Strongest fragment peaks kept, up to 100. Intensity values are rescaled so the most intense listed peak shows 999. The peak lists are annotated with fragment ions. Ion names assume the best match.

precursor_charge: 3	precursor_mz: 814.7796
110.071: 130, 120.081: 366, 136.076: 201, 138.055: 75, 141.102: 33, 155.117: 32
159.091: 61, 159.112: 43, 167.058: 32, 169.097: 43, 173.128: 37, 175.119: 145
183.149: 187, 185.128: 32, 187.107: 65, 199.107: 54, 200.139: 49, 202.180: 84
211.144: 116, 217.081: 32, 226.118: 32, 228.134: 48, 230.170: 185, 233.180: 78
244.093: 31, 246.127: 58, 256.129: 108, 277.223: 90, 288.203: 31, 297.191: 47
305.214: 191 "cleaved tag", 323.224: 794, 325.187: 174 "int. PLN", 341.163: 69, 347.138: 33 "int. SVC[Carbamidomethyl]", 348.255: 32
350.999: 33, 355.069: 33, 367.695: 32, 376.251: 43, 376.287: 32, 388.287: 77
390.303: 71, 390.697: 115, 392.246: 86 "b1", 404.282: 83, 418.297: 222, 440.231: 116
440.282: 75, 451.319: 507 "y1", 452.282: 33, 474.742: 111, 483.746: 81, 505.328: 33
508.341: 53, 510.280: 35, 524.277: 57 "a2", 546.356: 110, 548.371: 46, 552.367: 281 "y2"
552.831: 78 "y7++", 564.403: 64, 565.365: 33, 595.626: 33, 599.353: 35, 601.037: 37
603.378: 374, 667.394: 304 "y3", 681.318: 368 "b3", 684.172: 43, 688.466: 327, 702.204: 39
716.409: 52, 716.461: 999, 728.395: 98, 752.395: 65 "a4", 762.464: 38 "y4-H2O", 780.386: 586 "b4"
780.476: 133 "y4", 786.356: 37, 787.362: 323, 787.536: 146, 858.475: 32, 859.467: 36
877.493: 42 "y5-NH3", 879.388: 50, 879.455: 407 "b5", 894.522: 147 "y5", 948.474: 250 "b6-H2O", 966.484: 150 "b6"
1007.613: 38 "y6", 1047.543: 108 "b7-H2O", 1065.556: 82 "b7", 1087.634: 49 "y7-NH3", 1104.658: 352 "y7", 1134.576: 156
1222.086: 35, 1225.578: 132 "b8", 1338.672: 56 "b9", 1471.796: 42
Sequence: [TMTpro]-SC[Carbamidomethyl]EVVSVC[Carbamidomethyl]LPLNLDTK[TMTpro] (confidence 99%)
PTMs: a TMTpro tag on the N-terminus, carbamidomethylation on C2, carbamidomethylation on C8 and a TMTpro tag on K16; Monoisotopic mass: 2441.3155 Da; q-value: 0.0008; Taxon: Homo sapiens

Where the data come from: Organism(s): Homo sapiens. Digestion was done with trypsin. Acquisition: HCD on Orbitrap Exploris 480.